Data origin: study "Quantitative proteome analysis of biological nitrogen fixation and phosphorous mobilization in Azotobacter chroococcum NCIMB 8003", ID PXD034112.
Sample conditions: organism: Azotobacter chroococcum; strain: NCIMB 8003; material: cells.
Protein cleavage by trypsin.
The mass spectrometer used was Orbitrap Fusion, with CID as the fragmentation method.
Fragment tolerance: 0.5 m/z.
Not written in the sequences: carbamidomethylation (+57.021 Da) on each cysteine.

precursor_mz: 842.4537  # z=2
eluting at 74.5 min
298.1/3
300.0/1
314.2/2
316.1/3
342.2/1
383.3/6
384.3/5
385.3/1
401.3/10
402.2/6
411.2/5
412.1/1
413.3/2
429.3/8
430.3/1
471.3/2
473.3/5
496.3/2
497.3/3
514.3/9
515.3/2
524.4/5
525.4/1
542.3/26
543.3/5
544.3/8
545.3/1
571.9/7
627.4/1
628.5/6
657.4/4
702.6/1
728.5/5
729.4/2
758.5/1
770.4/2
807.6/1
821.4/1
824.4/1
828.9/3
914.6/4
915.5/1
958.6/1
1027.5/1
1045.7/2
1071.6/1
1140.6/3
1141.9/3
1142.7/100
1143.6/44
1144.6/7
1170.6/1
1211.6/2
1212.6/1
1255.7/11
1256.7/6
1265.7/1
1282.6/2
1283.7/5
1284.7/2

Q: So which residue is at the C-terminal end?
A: Arginine [R].

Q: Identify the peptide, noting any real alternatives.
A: EADILPMADALAAGGLR (0.99)

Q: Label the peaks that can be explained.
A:
402.2 → y4
473.3 → y5 +A
544.3 → y6 +A
657.4 → y7 +L
728.5 → y8 +A
914.6 → y10 +AD
1045.7 → y11 +M
1142.7 → y12 +P
571.9 → y12++
1255.7 → y13 +L
628.5 → y13++
316.1 → b3 +EAD
429.3 → b4 +I
542.3 → b5 +L
1140.6 → b11
298.1 → b3-H2O
411.2 → b4-H2O
524.4 → b5-H2O
401.3 → a4
514.3 → a5
412.1 → b4-H2O isotope
430.3 → b4 isotope
525.4 → b5-H2O isotope
543.3 → b5 isotope
545.3 → y6 isotope
729.4 → y8 isotope
915.5 → y10 isotope
1143.6 → y12 isotope
1256.7 → y13 isotope

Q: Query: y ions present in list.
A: y4, y5, y6, y7, y8, y10, y11, y12 and y13.

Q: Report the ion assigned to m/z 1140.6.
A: The peak at m/z 1140.6 is assigned to b11, which represents the first 11 residues (EADILPMADAL), charge 1+.

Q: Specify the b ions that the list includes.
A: b3, b4, b5 and b11.